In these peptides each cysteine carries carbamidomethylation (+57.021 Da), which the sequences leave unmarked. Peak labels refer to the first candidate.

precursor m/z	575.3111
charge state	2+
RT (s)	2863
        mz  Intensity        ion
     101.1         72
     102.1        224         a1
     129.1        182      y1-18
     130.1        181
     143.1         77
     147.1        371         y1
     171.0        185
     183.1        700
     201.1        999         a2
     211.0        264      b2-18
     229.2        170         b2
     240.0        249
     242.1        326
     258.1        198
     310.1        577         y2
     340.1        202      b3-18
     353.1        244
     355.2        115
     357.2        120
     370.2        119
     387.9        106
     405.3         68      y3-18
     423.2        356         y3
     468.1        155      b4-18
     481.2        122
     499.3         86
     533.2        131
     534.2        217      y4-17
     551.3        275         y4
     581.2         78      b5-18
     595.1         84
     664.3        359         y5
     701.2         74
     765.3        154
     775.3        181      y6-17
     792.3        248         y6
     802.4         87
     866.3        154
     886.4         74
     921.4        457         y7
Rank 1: EVEQLQIYK
Assignment confidence: 99%
PTMs: none
Elemental formula: C52H84N12O17
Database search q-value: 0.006
From protein: Uncharacterized protein (SPN3US_0180, G5DES3)
Protein's organism: Salmonella phage
Neutral mass: 1148.608 Da

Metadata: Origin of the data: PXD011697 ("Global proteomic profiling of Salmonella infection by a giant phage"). The sample comes from Salmonella phage SPN3US. Cells pelleted, boiled in SDS buffer, separated on 12% SDS-PAGE, each lane cut into six slices, reduced (TCEP), alkylated (iodoacetamide), trypsin digested in gel; HPLC-ESI-MS/MS on Orbitrap Fusion Lumos. Sample conditions: material: cells; medium: M9CA medium with glucose. Proteolysis: trypsin. Acquisition instrument: Orbitrap Fusion Lumos. Fragments were measured at unit resolution, so match them within 0.5 m/z.